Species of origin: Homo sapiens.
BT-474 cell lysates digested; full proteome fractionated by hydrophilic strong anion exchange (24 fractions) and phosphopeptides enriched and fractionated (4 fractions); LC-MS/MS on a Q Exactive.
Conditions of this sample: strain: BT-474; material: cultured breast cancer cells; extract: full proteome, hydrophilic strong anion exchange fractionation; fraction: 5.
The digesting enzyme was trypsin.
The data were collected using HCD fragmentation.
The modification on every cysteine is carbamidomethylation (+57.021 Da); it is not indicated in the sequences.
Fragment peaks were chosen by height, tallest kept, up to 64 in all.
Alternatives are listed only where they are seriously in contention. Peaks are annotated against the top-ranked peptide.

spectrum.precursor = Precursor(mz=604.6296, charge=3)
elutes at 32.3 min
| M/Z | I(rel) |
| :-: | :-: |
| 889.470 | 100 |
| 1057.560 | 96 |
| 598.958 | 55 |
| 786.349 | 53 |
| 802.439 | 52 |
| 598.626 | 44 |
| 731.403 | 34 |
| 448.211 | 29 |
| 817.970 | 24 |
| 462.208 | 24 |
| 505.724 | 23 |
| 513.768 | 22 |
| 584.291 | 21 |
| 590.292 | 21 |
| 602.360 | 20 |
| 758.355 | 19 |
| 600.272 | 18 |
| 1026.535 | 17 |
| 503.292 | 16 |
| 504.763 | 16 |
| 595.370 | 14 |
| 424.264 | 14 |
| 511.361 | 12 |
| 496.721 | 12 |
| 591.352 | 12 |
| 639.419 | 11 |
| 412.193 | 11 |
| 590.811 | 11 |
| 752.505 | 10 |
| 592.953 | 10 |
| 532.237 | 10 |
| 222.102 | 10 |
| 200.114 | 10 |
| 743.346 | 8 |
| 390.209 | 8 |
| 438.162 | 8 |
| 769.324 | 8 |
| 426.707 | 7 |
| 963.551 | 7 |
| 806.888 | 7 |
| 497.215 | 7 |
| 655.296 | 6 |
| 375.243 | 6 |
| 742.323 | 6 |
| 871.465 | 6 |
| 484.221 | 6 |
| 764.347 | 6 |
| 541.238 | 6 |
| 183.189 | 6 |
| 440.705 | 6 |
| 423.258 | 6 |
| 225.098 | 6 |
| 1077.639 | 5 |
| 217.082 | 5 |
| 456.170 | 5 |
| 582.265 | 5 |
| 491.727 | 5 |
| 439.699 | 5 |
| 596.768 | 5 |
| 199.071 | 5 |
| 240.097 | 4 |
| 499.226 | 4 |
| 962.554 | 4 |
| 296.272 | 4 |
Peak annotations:
  390.209 y3 +QSR
  503.292 y4 +I
  602.360 y5 +V
  731.403 y6 +E
  802.439 y7 +A
  889.470 y8 +S
  1026.535 y9 +H
  513.768 y9++
  758.355 y13++
  806.888 y14++ +P
  200.114 b1 +[+43.0058]-R
  412.193 b3 +PD
  499.226 b4 +S
  600.272 b5 +T
  786.349 b6 +W
  462.208 b7++ +H
  505.724 b8++ +S
  541.238 b9++ +A
  655.296 b11++ +EV
  871.465 y8-H2O
  504.763 y9-H2O++
  582.265 b5-H2O
  769.324 b6-NH3
  496.721 b8-H2O++
  497.215 b8-NH3++
  532.237 b9-H2O++
  598.626 prec-H2O+++
  598.958 prec-NH3+++
  225.098 internal HS
Rank 1: [+43.0058]-RPDSTWHSAEVIQSR
P(correct): 0.99
Competing matches: none
PTMs: carbamylation on the N-terminus
Monoisotopic mass: 1810.8711 Da
Explained intensity: 60%
Cleavages seen: 12 of 14
From protein: Histone acetyltransferase KAT8 (KAT8, Q9H7Z6)
Residues: 65-79
Organism: Homo sapiens
Neutral mass: 1810.867 Da